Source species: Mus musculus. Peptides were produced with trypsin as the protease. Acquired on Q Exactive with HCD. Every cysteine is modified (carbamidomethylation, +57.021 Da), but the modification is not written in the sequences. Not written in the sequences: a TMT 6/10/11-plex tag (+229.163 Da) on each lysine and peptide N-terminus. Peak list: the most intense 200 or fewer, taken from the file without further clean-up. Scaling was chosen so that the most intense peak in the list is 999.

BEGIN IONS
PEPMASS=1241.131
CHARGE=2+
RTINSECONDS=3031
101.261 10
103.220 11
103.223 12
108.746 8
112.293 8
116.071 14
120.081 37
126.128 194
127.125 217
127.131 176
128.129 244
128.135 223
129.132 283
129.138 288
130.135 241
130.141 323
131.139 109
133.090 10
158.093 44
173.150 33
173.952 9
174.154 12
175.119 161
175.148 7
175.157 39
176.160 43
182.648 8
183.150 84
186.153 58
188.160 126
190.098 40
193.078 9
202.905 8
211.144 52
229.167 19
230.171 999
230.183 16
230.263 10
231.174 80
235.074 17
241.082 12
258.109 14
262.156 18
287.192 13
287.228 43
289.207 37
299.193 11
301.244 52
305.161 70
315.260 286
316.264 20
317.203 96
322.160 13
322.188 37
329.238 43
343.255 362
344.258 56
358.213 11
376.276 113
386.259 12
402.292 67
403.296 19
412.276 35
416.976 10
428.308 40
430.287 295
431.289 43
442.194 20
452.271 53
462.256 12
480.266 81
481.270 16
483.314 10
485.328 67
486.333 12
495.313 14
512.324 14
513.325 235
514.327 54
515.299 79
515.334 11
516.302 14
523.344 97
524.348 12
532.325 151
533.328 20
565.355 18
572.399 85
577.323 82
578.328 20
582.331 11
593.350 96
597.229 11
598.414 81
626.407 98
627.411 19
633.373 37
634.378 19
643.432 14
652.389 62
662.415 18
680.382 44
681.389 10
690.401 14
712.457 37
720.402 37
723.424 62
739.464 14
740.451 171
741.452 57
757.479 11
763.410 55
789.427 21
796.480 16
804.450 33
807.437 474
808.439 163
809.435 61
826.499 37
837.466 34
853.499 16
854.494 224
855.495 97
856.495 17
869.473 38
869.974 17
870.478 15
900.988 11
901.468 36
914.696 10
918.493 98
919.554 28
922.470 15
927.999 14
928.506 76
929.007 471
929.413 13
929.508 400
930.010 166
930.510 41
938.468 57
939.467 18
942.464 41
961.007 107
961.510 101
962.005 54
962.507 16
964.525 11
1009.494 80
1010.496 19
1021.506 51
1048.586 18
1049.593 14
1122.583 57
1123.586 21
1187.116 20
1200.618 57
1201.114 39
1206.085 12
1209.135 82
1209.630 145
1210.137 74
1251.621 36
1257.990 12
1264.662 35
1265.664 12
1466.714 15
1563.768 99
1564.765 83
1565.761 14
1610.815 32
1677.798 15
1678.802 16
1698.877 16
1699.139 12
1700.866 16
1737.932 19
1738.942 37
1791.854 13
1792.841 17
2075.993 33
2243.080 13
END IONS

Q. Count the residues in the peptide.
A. The peptide is 20 residues long.

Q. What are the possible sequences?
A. ISM[Oxidation]INNPSQEISDSSTPIFR
Conf.: near certain, 99%
Also possible: -

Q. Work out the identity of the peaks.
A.
  175.119 y1
  322.188 y2
  532.325 y4
  633.373 y5
  720.402 y6
  807.437 y7
  922.470 y8
  1009.494 y9
  1122.583 y10
  1251.621 y11
  1466.714 y13
  1563.768 y14
  1677.798 y15
  1791.854 y16
  343.255 b1
  430.287 b2
  577.323 b3
  690.401 b4
  804.450 b5
  918.493 b6
  158.093 y1-NH3
  305.161 y2-NH3
  515.299 y4-NH3
  789.427 y7-H2O
  412.276 b2-H2O
  513.325 b3-CH4SO
  626.407 b4-CH4SO
  740.451 b5-CH4SO
  854.494 b6-CH4SO
  901.468 b6-NH3
  1610.815 b13-CH4SO
  315.260 a1
  402.292 a2
  662.415 a4
  1209.135 parent-CH4SO++
  358.213 int(PIF)
  442.194 int(PSQE)
  120.081 Imm-F
  230.171 tag ion
  126.128 reporter
  127.125 reporter
  127.131 reporter
  128.129 reporter
  128.135 reporter
  129.132 reporter
  129.138 reporter
  130.135 reporter
  130.141 reporter
  131.139 reporter
  231.174 tag ion isotope
  316.264 a1 isotope
  344.258 b1 isotope
  403.296 a2 isotope
  431.289 b2 isotope
  514.327 b3-CH4SO isotope
  515.334 b3-CH4SO 2nd isotope
  516.302 y4-NH3 isotope
  533.328 y4 isotope
  578.328 b3 isotope
  627.411 b4-CH4SO isotope
  634.378 y5 isotope
  741.452 b5-CH4SO isotope
  808.439 y7 isotope
  855.495 b6-CH4SO isotope
  856.495 b6-CH4SO 2nd isotope
  1010.496 y9 isotope
  1123.586 y10 isotope
  1209.630 parent-CH4SO++ isotope
  1210.137 parent-CH4SO++ 2nd isotope
  1564.765 y14 isotope
  1565.761 y14 2nd isotope
  1678.802 y15 isotope

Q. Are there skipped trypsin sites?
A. No.

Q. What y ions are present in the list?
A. y1, y2, y4, y5, y6, y7, y8, y9, y10, y11, y13, y14, y15 and y16.